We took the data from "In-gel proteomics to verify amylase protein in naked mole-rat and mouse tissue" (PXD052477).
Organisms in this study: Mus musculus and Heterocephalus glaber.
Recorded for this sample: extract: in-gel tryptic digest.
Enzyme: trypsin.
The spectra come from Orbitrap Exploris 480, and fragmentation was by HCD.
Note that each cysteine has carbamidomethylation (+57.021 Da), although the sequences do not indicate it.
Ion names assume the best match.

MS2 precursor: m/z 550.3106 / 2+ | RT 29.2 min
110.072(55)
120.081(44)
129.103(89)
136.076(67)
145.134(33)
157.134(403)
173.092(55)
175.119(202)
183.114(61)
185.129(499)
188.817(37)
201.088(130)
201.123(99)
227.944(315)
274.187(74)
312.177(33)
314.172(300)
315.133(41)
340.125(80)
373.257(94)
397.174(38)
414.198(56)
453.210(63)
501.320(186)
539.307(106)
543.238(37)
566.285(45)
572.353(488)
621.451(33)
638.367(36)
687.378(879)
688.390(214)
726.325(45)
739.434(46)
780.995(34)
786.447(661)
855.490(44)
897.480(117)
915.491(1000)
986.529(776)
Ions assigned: 175.119 [y1], 274.187 [y2], 373.257 [y3], 501.320 [y4], 572.353 [y5], 687.378 [y6], 786.447 [y7], 915.491 [y8], 986.529 [y9], 185.129 [b2], 314.172 [b3], 897.480 [y8-H2O], 157.134 [a2], 173.092 [internal AE-CO], 201.088 [internal AE], 414.198 [internal VDAQ]
Putative peptide: IAEVDAQVVR, firm
Calculated mass: 1098.6033 Da; Precursor error: +3.0 ppm; Explained intensity: 78%; Bonds covered: 9 of 9; From protein: Cytochrome b-c1 complex subunit 1, mitochondrial (LOC101719627, G5AVL7); Position in protein: 433-442; Precursor neutral mass: 1098.607 Da